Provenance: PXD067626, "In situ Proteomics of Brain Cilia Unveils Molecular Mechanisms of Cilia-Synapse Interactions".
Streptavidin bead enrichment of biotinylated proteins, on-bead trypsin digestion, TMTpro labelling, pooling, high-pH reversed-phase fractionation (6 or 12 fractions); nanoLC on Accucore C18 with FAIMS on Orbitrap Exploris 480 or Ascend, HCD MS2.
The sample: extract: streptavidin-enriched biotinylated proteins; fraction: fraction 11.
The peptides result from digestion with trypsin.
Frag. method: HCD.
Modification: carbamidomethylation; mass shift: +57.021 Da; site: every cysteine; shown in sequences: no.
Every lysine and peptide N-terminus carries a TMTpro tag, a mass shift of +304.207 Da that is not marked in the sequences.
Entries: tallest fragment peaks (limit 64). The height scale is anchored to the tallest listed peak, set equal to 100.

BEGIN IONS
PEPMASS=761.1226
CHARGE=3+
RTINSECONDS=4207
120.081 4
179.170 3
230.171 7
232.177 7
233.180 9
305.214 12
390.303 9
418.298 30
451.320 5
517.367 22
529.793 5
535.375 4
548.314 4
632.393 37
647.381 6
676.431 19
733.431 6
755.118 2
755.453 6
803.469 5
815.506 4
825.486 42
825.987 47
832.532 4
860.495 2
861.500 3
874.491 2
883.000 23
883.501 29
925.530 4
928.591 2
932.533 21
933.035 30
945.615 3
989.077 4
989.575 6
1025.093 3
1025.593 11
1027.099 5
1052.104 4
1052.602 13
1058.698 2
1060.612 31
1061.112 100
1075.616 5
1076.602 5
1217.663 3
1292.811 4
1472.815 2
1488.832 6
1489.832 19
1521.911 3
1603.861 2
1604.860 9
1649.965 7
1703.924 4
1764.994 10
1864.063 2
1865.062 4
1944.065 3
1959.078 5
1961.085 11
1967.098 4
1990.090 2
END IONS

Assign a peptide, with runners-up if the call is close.
LVN(deam)GATQSFIIRPQK
Probability: 99%
Runners-up: -

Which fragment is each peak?
120.08 -> imm. F, 305.21 -> intact tag, 390.30 -> a1, 418.30 -> b1, 451.32 -> y1, 517.37 -> b2, 632.39 -> b3, 676.43 -> y3, 755.12 -> parent-18^3, 755.45 -> parent-17^3, 803.47 -> b12^2, 815.51 -> y4-17, 825.49 -> y12^2, 825.99 -> y12^2+i, 832.53 -> y4, 861.50 -> b6, 874.49 -> y13-17^2, 883.00 -> y13^2, 883.50 -> y13^2+i, 928.59 -> y5-17, 932.53 -> y14^2, 933.04 -> y14^2+i, 945.62 -> y5, 1058.70 -> y6, 1292.81 -> y8, 1521.91 -> y10, 1649.97 -> y12, 1764.99 -> y13, 1864.06 -> y14, 1865.06 -> y14+i

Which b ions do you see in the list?
b1, b2, b3, b6 and b12.